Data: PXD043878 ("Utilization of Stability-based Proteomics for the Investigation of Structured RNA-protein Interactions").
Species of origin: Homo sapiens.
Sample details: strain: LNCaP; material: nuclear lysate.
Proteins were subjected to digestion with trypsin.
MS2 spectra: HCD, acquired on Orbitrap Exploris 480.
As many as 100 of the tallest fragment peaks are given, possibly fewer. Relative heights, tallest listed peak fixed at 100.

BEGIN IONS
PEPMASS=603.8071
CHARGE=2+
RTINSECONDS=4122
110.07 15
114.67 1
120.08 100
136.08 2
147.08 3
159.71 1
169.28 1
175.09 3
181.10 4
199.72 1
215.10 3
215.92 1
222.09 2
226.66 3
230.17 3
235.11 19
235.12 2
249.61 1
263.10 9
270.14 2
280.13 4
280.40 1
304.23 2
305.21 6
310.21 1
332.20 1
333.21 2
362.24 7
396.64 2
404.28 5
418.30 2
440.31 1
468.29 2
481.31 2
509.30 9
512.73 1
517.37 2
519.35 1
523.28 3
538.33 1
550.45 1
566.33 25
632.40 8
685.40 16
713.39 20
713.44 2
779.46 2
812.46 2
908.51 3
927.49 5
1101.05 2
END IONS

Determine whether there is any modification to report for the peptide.
Reportable modification: yes; a TMTpro tag on the N-terminus.

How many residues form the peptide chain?
The peptide has 8 residues.

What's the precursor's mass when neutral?
1205.600 Da, found by subtracting 1.00728 from the m/z and multiplying the difference by 2.

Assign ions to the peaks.
mz,ion
280.13,y2 +FN
362.24,b1 +(+304.21)-G
509.30,b2 +F
566.33,b3 +G
713.39,b4 +F
812.46,b5 +V
927.49,b6 +D
263.10,y2-NH3
481.31,a2
538.33,a3
685.40,a4
215.10,internal VD
120.08,Imm-F
305.21,tag ion

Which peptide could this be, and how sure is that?
(+304.21)-GFGFVDFN
Probability: 98%

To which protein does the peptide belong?
Nucleolin (NCL, P19338), residues 611 to 618.

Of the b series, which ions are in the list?
b1, b2, b3, b4, b5 and b6.

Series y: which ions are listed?
y2.